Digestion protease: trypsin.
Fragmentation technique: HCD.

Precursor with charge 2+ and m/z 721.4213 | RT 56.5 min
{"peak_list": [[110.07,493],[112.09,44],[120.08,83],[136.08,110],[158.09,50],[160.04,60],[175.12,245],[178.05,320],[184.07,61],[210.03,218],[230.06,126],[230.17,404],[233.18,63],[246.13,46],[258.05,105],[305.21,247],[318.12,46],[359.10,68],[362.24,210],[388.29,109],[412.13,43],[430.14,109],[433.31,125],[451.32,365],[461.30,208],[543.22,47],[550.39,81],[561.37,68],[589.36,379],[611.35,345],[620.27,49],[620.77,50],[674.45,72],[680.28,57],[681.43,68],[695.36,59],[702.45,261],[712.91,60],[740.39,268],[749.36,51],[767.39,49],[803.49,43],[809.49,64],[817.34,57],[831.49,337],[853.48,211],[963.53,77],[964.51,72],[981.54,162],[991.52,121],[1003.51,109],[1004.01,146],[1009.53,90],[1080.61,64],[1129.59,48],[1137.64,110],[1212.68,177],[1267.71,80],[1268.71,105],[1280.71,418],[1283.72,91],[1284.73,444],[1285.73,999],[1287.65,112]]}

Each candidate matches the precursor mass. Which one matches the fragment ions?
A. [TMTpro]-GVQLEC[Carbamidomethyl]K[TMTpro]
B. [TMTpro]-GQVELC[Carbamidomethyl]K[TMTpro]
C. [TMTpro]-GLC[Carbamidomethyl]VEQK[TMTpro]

A fits best.

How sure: 99%
Fragment ions: 451.32 is y1 | 611.35 is y2 | 740.39 is y3 | 853.48 is y4 | 981.54 is y5 | 1080.61 is y6 | 362.24 is b1 | 461.30 is b2 | 589.36 is b3 | 702.45 is b4 | 831.49 is b5 | 991.52 is b6 | 963.53 is y5-H2O | 964.51 is y5-NH3 | 433.31 is a2 | 561.37 is a3 | 674.45 is a4 | 803.49 is a5 | 712.91 is prec-NH3(2+) | 305.21 is intact tag